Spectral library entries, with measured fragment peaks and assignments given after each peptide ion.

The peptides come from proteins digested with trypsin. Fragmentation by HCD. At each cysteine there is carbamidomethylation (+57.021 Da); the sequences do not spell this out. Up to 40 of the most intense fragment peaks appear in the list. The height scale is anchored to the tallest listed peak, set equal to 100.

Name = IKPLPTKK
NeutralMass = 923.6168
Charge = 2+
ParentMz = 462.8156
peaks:
110.072=1
129.103=100 y1-H2O
130.087=2 y1-NH3
136.076=4
147.113=4 y1
149.045=1
154.098=2
167.056=3
173.129=2
175.119=4
183.149=4
187.144=5
197.165=2
199.108=4
211.145=5
214.680=1
214.692=11
230.151=3
242.186=4 b2
257.198=1 y2-H2O
275.208=3 y2
303.679=1
327.203=15 internal-PTK
341.018=6
345.214=1
359.029=25
429.090=5
455.298=6 y4-H2O
473.309=34 y4
537.343=2 internal-PLPTK
586.393=3 y5
645.313=2
665.438=2 y6-H2O
683.446=44 y6
742.374=1
ID confidence: secure

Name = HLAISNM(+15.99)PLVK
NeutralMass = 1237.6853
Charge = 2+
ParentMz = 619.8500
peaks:
110.072=94 immonium H
120.081=12
127.087=23
129.103=99 y1-H2O
130.086=24 y1-NH3
136.076=33
141.103=6
147.113=43 y1
155.082=21
175.119=39
178.134=17
183.150=16 internal-PL-CO
211.144=13 internal-PL
223.156=96 a2
226.119=22
226.155=6
234.145=24
242.150=6
246.181=18 y2
251.151=100 b2
304.177=19 b3-H2O
322.188=16 b3
331.162=7
347.230=6
375.203=6
392.195=7 b7^2
428.215=20
456.319=36 y4
544.357=7
740.431=12 y7-CH4SO
783.383=20 b7
819.392=18
881.572=6
916.482=6
924.552=34 y9-CH4SO
988.554=24 y9
1003.520=19
1019.569=13
1037.635=14 y10-CH4SO
1083.562=15
ID confidence: secure

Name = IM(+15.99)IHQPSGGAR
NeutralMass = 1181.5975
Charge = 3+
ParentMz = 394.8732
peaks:
101.071=9 immonium Q
110.072=40 immonium H
120.081=7
129.103=24
136.076=10
155.093=11
158.093=8 y1-NH3
159.113=7
166.062=9
169.134=17
175.119=26 y1
180.102=33
197.129=8 b2-CH4SO
213.337=16
213.351=25
223.155=11 internal-IH-CO
233.132=9 a2
237.124=13
251.150=20 internal-IH
261.126=11 b2
266.125=20 internal-HQ
334.188=11
360.199=25 y4
379.209=12 internal-IHQ
387.686=17
398.186=10 internal-M(+15.99)IH
405.205=10 y8^2
415.214=8
447.232=34 y5
472.288=8
483.274=8 a4
511.269=9 b4
527.255=7 y6-NH3
537.315=12
544.285=100 y6
603.310=7
655.318=15 y7-NH3
672.344=23 y7
677.302=8
809.402=11 y8
ID confidence: secure